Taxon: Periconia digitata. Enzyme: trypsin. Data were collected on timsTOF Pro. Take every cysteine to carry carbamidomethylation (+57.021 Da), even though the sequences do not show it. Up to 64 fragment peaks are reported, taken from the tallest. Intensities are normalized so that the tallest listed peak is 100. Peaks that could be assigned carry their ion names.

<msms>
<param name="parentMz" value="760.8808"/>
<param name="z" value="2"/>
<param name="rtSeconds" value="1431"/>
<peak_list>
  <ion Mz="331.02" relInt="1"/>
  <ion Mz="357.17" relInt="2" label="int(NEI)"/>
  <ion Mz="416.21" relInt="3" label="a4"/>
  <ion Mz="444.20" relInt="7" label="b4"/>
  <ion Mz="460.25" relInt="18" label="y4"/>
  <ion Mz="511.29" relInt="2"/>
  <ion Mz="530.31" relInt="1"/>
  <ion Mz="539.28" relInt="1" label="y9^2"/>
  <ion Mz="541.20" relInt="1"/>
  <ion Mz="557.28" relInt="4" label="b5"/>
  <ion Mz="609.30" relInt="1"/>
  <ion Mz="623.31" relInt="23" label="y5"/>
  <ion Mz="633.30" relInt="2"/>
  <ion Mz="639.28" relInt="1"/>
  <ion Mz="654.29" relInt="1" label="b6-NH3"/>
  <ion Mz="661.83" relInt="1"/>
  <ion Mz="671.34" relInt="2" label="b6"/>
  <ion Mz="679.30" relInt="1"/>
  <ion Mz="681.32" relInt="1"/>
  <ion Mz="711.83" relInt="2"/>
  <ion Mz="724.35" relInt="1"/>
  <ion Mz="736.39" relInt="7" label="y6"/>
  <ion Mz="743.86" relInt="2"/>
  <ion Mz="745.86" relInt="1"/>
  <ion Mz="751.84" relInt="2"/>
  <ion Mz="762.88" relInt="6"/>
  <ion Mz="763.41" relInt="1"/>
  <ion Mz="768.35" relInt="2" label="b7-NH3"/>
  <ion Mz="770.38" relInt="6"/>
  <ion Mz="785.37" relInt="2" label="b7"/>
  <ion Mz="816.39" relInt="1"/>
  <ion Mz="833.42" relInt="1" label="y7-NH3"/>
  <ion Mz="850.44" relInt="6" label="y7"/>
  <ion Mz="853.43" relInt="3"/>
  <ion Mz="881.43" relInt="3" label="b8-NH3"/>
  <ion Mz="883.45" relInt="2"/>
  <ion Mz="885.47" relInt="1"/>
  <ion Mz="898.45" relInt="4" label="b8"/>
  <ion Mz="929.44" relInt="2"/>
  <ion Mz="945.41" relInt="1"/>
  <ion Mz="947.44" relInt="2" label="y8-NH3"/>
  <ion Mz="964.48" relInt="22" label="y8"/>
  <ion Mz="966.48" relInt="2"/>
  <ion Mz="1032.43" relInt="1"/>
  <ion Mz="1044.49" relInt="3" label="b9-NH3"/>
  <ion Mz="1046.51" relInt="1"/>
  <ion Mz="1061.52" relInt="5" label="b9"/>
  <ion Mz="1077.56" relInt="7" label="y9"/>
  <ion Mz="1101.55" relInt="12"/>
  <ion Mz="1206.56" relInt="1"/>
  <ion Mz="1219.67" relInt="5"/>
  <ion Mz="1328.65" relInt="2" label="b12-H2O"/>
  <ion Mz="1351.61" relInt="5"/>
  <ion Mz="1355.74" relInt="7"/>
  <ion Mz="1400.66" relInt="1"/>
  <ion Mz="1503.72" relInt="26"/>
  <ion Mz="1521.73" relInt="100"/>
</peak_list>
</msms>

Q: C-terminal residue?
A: Arginine, written R.

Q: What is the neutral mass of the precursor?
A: Applying (m/z − 1.00728) × 2 yields 1519.747 Da.

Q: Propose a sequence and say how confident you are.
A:
* LSNEINNIYPSTR, probability 99%

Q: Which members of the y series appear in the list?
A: y4, y5, y6, y7, y8 and y9.

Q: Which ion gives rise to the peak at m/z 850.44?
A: Peak at m/z 850.44, assigned y7: the last 7 residues (NIYPSTR), charge 1+.

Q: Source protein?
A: Actin (PDIGIT_LOCUS11971, A0A9W4UMS0), residues 404 to 416.